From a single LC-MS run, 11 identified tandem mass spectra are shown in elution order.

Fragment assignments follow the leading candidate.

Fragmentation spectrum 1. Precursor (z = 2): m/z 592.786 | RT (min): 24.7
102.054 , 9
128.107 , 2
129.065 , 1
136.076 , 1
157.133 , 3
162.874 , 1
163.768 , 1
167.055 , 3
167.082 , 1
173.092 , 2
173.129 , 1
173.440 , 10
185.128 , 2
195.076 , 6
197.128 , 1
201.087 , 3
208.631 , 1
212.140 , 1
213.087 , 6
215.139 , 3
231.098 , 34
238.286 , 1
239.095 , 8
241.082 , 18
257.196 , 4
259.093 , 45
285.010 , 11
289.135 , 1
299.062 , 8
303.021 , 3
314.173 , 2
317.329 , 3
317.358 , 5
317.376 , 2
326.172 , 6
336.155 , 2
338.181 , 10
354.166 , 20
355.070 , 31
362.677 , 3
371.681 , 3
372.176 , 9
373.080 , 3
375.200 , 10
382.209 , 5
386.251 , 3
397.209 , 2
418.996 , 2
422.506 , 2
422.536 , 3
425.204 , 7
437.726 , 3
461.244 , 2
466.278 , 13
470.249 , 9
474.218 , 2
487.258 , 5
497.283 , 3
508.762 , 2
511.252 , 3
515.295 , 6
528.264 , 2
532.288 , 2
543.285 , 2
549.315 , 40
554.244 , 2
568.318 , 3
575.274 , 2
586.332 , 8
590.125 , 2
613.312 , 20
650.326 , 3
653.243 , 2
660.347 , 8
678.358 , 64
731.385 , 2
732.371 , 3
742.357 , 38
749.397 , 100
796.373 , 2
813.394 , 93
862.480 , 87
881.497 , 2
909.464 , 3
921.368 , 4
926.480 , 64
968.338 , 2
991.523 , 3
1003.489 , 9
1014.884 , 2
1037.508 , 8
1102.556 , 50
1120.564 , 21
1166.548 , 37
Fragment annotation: 338.181: y2 | 466.278: y3 | 613.312: y4 | 742.357: y5 | 371.681: y5^2 | 813.394: y6 | 926.480: y7 | 528.264: y8^2 | 259.093: b2 | 372.176: b3 | 1003.489: b8 | 549.315: y4-64 | 678.358: y5-64 | 362.677: y5-18^2 | 749.397: y6-64 | 796.373: y6-17 | 862.480: y7-64 | 991.523: y8-64 | 1037.508: y8-18 | 241.082: b2-18 | 354.166: b3-18 | 425.204: b4-18 | 554.244: b5-18 | 102.054: a1 | 231.098: a2 | 314.173: ELA internal | 136.076: immonium Y
Candidate peptides:
#1 EELAEM(+15.99)KRY (confidence 0.99)
Formula: C50H81N13O18S | Monoisotopic mass: 1183.5543 Da | Bonds covered: 8 of 8 | Protein: Ankycorbin (RAI14, Q9P0K7)

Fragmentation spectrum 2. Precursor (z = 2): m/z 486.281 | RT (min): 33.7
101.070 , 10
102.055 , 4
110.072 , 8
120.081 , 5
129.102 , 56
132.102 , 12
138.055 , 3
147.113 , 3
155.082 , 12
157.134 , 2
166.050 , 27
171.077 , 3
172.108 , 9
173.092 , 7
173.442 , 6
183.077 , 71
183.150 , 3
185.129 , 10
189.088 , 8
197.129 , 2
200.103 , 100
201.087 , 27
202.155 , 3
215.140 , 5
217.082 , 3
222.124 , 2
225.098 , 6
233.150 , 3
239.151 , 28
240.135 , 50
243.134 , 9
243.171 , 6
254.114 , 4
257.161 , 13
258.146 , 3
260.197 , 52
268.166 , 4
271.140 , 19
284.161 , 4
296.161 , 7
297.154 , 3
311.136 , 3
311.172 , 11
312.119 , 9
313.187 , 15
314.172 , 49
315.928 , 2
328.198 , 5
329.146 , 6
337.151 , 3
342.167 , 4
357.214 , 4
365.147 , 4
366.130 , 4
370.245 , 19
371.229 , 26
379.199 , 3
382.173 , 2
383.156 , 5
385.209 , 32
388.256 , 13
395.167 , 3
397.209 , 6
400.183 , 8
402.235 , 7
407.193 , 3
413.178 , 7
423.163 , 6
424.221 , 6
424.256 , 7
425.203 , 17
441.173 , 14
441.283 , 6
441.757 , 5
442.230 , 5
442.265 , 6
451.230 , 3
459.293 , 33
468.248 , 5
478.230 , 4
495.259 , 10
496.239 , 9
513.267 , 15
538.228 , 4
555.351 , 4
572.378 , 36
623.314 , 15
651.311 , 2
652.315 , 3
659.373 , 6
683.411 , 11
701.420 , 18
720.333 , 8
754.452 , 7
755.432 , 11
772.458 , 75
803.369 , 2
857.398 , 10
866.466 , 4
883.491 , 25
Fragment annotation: 132.102: y1 | 260.197: y2 | 388.256: y3 | 459.293: y4 | 572.378: y5 | 701.420: y6 | 772.458: y7 | 200.103: b2 | 271.140: b3 | 400.183: b4 | 513.267: b5 | 243.171: y2-17 | 370.245: y3-18 | 371.229: y3-17 | 441.283: y4-18 | 442.265: y4-17 | 555.351: y5-17 | 683.411: y6-18 | 754.452: y7-18 | 755.432: y7-17 | 883.491: y8-17 | 441.757: y8-18^2 | 183.077: b2-17 | 254.114: b3-17 | 382.173: b4-18 | 383.156: b4-17 | 495.259: b5-18 | 496.239: b5-17 | 172.108: a2 | 157.134: LA-28 internal | 173.092: AE-28 internal | 185.129: LA internal | 201.087: AE internal | 215.140: EL-28 internal | 243.134: EL internal | 257.161: QK internal | 296.161: AEL-18 internal | 311.136: QAE-18 internal | 313.187: LAQ internal | 314.172: AEL internal | 328.198: AQK internal | 329.146: QAE internal | 385.209: AELA internal | 442.230: QAEL internal | 101.070: immonium Q | 102.055: immonium E
Candidate peptides:
#1 AQAELAQKL (confidence 0.99)
Formula: C42H74N12O14 | Monoisotopic mass: 970.5447 Da | Bonds covered: 7 of 8 | Protein: NEDD4-binding protein 3 (N4BP3, O15049)

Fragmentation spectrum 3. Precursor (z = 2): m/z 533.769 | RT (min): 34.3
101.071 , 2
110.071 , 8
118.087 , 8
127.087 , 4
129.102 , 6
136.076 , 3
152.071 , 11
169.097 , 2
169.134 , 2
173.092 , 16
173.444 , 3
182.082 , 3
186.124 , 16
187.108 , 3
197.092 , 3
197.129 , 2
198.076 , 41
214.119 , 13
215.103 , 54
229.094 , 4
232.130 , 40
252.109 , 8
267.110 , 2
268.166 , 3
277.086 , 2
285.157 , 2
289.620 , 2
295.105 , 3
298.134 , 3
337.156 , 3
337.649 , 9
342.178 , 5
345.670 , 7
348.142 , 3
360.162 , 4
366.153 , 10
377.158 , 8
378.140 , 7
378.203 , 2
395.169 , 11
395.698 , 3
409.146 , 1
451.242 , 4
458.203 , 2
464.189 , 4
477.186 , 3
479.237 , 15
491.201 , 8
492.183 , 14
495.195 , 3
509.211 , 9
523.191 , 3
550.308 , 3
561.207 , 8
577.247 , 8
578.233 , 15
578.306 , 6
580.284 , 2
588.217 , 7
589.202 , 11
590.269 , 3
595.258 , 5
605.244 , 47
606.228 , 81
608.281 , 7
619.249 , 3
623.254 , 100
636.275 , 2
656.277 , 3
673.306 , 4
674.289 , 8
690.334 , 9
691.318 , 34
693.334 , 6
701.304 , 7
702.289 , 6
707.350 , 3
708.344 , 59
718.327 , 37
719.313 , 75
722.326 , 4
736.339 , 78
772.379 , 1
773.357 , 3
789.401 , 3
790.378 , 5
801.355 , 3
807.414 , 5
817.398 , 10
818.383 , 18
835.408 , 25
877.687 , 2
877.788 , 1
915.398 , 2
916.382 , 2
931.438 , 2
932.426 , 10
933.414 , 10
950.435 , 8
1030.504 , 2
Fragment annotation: 118.087: y1 | 232.130: y2 | 395.169: b3 | 509.211: b4 | 623.254: b5 | 736.339: b6 | 835.408: b7 | 214.119: y2-18 | 215.103: y2-17 | 377.158: b3-18 | 378.140: b3-17 | 491.201: b4-18 | 492.183: b4-17 | 605.244: b5-18 | 606.228: b5-17 | 718.327: b6-18 | 719.313: b6-17 | 360.162: b6-17^2 | 817.398: b7-18 | 818.383: b7-17 | 931.438: b8-18 | 932.426: b8-17 | 101.071: a1 | 595.258: a5 | 708.344: a6 | 807.414: a7 | 229.094: NN internal | 252.109: HN internal | 267.110: EH internal | 342.178: NNL internal | 366.153: HNN internal | 479.237: HNNL internal | 495.195: EHNN internal | 110.071: immonium H
Candidate peptides:
#1 QEHNNLVNV (confidence 0.99)
Formula: C44H71N15O16 | Monoisotopic mass: 1065.5203 Da | Bonds covered: 6 of 8 | Protein: Dystrophin (DMD, P11532)

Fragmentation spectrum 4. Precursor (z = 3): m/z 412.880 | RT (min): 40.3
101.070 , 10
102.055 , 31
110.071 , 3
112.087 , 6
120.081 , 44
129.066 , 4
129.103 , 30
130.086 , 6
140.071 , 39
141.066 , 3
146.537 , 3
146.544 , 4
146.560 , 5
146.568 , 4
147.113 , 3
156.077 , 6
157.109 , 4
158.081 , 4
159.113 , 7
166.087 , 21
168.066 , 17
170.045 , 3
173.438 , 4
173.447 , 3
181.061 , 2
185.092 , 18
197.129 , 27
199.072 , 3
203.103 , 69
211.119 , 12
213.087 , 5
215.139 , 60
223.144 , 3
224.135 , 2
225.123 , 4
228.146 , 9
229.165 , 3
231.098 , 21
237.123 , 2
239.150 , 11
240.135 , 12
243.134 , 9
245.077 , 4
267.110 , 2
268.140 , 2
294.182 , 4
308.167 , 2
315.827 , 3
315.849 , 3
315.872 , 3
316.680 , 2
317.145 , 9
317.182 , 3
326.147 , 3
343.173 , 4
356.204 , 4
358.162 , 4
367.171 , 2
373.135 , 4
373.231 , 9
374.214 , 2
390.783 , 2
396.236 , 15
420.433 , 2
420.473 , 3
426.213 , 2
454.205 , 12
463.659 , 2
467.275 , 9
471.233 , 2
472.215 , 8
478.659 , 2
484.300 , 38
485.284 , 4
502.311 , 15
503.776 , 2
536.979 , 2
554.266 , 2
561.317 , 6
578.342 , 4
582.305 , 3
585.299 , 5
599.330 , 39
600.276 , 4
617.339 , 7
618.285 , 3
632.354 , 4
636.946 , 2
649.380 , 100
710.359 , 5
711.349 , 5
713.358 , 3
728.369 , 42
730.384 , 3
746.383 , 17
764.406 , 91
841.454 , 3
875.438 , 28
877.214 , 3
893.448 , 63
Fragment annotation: 166.087: y1 | 294.182: y2 | 578.342: y4 | 649.380: y5 | 764.406: y6 | 893.448: y7 | 231.098: b2 | 561.317: y4-17 | 632.354: y5-17 | 316.680: y5-17^2 | 875.438: y7-18 | 213.087: b2-18 | 203.103: a2 | 215.139: EL-28 internal | 225.123: EL-18 internal | 228.146: AR internal | 243.134: EL internal | 245.077: ED internal | 343.173: DAR internal | 356.204: ARQ internal | 358.162: LED internal | 471.233: DARQ internal | 472.215: EDAR internal | 484.300: ARQK internal | 101.070: immonium Q | 102.055: immonium E | 112.087: immonium R-17 | 120.081: immonium F
Candidate peptides:
#1 TELEDARQKF (confidence 0.99)
Formula: C53H85N15O19 | Monoisotopic mass: 1235.6146 Da | Bonds covered: 7 of 9 | Protein: SH3 domain-binding protein 5 (SH3BP5, O60239)

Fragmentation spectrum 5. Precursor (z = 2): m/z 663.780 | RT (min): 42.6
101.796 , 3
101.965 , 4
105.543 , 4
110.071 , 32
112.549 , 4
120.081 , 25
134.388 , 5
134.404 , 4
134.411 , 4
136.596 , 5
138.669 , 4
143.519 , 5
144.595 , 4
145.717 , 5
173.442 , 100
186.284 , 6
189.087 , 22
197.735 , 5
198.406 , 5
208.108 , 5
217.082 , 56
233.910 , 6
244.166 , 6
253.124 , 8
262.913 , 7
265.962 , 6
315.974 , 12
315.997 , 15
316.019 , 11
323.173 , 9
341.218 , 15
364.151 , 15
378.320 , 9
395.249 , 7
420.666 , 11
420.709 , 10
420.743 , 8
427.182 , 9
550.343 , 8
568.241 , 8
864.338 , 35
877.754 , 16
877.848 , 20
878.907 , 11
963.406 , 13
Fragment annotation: 864.338: y7 | 963.406: y8 | 217.082: b2 | 364.151: b3 | 189.087: a2 | 110.071: immonium H | 120.081: immonium F
Candidate peptides:
#1 SEFVAETHEDY (confidence 0.90)
Formula: C58H79N13O23 | Monoisotopic mass: 1325.5412 Da | Bonds covered: 3 of 10 | Protein: Arf-GAP with SH3 domain, ANK repeat and PH domain-containing protein 2 (ASAP2, O43150)

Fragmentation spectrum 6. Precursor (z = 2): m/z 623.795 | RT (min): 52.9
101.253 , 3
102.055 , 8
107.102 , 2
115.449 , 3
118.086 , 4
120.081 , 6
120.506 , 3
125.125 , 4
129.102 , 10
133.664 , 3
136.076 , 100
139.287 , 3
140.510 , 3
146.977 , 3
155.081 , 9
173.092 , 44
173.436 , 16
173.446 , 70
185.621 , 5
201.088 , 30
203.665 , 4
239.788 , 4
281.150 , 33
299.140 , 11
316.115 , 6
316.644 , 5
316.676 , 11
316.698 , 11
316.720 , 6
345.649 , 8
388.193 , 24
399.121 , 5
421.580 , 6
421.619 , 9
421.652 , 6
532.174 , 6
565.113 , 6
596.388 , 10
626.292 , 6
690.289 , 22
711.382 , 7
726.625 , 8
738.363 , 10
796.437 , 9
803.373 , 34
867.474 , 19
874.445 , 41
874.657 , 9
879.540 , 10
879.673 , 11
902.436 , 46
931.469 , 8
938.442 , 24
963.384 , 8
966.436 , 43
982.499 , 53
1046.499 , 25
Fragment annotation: 118.086: y1 | 281.150: y2 | 931.469: y7 | 1046.499: y8 | 201.088: b2 | 316.115: b3 | 690.289: b6 | 345.649: b6^2 | 803.373: b7 | 966.436: b8 | 796.437: y6-64 | 867.474: y7-64 | 982.499: y8-64 | 626.292: b6-64 | 902.436: b8-64 | 173.092: a2 | 938.442: a8 | 102.055: immonium E | 136.076: immonium Y
Candidate peptides:
#1 AEDAM(+15.99)RLYYV (confidence 0.99)
Formula: C55H83N13O18S | Monoisotopic mass: 1245.5700 Da | Bonds covered: 6 of 9 | Protein: DNA-directed RNA polymerase II subunit RPB9 (POLR2I, P36954)

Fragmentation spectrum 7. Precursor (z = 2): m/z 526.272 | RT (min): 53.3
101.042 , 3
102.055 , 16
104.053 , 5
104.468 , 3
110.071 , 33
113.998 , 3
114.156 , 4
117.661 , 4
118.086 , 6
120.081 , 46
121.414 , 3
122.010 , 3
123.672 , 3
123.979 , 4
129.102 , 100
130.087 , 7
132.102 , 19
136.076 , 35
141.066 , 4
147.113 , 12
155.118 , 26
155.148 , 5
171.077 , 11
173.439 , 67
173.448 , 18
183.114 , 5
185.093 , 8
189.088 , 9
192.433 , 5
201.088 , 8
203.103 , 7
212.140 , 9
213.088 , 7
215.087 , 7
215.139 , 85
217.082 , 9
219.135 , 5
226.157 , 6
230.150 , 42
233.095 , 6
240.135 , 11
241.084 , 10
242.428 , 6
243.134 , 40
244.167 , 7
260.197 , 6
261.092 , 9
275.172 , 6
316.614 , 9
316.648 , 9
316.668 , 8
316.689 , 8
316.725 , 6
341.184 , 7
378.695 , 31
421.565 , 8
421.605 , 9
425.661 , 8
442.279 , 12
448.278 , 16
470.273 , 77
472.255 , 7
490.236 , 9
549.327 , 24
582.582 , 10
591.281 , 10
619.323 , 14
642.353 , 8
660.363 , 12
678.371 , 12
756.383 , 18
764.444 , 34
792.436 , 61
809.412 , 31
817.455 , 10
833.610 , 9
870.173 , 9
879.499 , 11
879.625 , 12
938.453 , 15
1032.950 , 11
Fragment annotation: 132.102: y1 | 219.135: y2 | 448.278: y4 | 549.327: y5 | 678.371: y6 | 809.412: y7 | 938.453: y8 | 243.134: b2 | 660.363: y6-18 | 215.139: a2 | 490.236: METK internal | 102.055: immonium E | 104.053: immonium M
Candidate peptides:
#1 IEMETKTSI (confidence 0.99)
Formula: C44H78N10O17S | Monoisotopic mass: 1050.5267 Da | Bonds covered: 7 of 8 | Protein: Activating signal cointegrator 1 complex subunit 1 (ASCC1, Q8N9N2)

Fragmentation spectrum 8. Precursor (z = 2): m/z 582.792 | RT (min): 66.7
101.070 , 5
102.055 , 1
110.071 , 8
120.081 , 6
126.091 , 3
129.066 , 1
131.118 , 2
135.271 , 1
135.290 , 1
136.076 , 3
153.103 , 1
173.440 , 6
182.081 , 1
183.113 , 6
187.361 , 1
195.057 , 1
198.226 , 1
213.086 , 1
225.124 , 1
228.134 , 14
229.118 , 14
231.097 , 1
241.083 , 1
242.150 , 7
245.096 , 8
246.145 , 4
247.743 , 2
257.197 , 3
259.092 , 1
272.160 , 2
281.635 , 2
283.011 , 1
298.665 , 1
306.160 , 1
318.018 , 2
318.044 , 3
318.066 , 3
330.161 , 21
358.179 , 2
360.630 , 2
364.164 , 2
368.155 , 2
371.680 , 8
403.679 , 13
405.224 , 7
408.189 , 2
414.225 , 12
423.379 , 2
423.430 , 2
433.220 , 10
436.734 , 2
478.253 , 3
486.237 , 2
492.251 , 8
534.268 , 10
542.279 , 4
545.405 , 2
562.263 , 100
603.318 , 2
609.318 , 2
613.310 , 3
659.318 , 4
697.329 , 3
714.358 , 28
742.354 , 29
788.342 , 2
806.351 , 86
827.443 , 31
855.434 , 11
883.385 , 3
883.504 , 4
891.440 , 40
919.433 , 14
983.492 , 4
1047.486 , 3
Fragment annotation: 246.145: y2 | 603.318: y5 | 433.220: b3 | 562.263: b4 | 281.635: b4^2 | 659.318: b5 | 330.161: b5^2 | 806.351: b6 | 403.679: b6^2 | 919.433: b7 | 1047.486: b8 | 228.134: y2-18 | 229.118: y2-17 | 742.354: b6-64 | 788.342: b6-18 | 855.434: b7-64 | 983.492: b8-64 | 405.224: a3 | 534.268: a4 | 891.440: a7 | 242.150: LQ internal | 245.096: PM(+15.99) internal | 358.179: PM(+15.99)L internal | 486.237: PM(+15.99)LQ internal | 101.070: immonium Q | 102.055: immonium E | 120.081: immonium F
Candidate peptides:
#1 REFEPM(+15.99)LQV (confidence 0.99)
Formula: C51H81N13O16S | Monoisotopic mass: 1163.5645 Da | Bonds covered: 6 of 8 | Protein: DNA polymerase theta (POLQ, O75417)

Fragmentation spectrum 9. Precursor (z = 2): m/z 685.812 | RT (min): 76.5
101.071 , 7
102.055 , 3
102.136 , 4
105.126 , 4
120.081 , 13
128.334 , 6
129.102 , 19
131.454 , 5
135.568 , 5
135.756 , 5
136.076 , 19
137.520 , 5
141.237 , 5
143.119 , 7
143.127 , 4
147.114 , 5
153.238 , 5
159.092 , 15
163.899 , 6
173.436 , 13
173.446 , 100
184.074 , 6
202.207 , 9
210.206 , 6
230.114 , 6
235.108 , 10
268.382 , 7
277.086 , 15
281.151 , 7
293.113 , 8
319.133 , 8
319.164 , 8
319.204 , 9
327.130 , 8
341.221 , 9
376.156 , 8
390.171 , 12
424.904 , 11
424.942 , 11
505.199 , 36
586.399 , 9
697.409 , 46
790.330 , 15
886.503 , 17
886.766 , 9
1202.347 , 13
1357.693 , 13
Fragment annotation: 281.151: y2 | 277.086: b2 | 390.171: b3 | 505.199: b4 | 790.330: b7 | 101.071: immonium Q | 102.055: immonium E | 136.076: immonium Y
Candidate peptides:
#1 M(+15.99)ELDIGDATQVY (confidence 0.90)
Formula: C58H91N13O23S | Monoisotopic mass: 1369.6071 Da | Bonds covered: 5 of 11 | Protein: tRNA-splicing endonuclease subunit Sen15 (TSEN15, Q8WW01)

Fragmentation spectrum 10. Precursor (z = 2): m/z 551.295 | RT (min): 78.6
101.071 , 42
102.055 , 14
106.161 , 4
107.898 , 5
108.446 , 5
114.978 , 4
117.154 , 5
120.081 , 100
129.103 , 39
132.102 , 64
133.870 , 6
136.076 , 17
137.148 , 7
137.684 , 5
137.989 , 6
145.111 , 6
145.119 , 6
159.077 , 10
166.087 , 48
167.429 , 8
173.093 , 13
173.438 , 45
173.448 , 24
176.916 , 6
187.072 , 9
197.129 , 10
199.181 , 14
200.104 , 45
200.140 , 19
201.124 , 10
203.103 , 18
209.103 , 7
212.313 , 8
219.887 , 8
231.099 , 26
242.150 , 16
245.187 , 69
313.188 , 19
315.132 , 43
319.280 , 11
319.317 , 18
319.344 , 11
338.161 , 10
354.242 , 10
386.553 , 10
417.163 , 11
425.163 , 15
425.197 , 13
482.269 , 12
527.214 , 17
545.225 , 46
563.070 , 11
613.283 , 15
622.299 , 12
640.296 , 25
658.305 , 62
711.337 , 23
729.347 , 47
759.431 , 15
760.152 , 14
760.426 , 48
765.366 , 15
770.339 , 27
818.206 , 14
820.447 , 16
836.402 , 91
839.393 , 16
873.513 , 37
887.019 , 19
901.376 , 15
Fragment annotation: 132.102: y1 | 245.187: y2 | 231.099: b2 | 417.163: b4 | 545.225: b5 | 658.305: b6 | 729.347: b7 | 527.214: b5-18 | 640.296: b6-18 | 711.337: b7-18 | 839.393: b8-18 | 203.103: a2 | 313.188: QIA internal | 315.132: GEQ internal | 101.071: immonium Q | 102.055: immonium E
Candidate peptides:
#1 TEGEQIAQLI (confidence 0.99)
Formula: C47H80N12O18 | Monoisotopic mass: 1100.5714 Da | Bonds covered: 7 of 9 | Protein: Talin-1 (TLN1, Q9Y490)

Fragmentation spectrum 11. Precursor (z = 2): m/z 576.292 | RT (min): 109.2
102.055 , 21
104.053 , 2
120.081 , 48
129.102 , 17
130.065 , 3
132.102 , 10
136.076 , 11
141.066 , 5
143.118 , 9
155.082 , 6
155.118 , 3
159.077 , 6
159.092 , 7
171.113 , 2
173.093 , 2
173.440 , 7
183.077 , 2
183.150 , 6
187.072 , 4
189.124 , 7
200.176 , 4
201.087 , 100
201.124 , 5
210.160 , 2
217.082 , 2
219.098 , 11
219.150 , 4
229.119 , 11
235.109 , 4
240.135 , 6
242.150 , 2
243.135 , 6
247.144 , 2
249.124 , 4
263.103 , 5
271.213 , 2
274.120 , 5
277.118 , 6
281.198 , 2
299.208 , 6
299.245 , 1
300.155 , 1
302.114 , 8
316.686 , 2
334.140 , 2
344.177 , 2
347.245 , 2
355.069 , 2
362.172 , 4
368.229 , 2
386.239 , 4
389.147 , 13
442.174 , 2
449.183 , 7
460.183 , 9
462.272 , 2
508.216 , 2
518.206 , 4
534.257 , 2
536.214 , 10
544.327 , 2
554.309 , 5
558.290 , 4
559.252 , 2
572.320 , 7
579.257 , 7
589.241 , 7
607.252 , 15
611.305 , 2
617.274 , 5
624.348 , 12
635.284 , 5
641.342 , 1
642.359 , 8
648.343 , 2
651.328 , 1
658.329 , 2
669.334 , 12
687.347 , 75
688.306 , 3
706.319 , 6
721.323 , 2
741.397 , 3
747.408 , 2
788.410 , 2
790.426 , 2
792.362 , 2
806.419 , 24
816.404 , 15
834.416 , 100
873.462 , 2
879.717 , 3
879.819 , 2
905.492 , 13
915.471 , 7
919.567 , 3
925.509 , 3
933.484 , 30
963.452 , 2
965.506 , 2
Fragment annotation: 219.098: y2 | 299.208: b3 | 386.239: b4 | 572.320: b5 | 687.347: b6 | 344.177: b6^2 | 834.416: b7 | 933.484: b8 | 201.087: y2-18 | 300.155: y3-18 | 210.160: b2-18 | 281.198: b3-18 | 368.229: b4-18 | 554.309: b5-18 | 669.334: b6-18 | 816.404: b7-18 | 915.471: b8-18 | 200.176: a2 | 271.213: a3 | 544.327: a5 | 806.419: a7 | 905.492: a8 | 141.066: AS-18 internal | 143.118: VA-28 internal | 159.077: AS internal | 171.113: VA internal | 201.124: VE-28 internal | 219.150: FV-28 internal | 229.119: VE internal | 235.109: DF-28 internal | 247.144: FV internal | 263.103: DF internal | 274.120: SW internal | 302.114: WD internal | 362.172: DFV internal | 389.147: SWD internal | 449.183: WDF internal | 460.183: ASWD internal | 536.214: SWDF internal | 102.055: immonium E | 120.081: immonium F | 159.092: immonium W
Candidate peptides:
#1 KVASWDFVEA (confidence 0.99)
Formula: C54H78N12O16 | Monoisotopic mass: 1150.5659 Da | Bonds covered: 6 of 9 | Protein: Mediator of RNA polymerase II transcription subunit 13 (MED13, Q9UHV7)

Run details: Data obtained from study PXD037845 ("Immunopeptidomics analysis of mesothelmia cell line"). Taxon: Homo sapiens. Undigested sample; no protease applied. MS used: Orbitrap Fusion.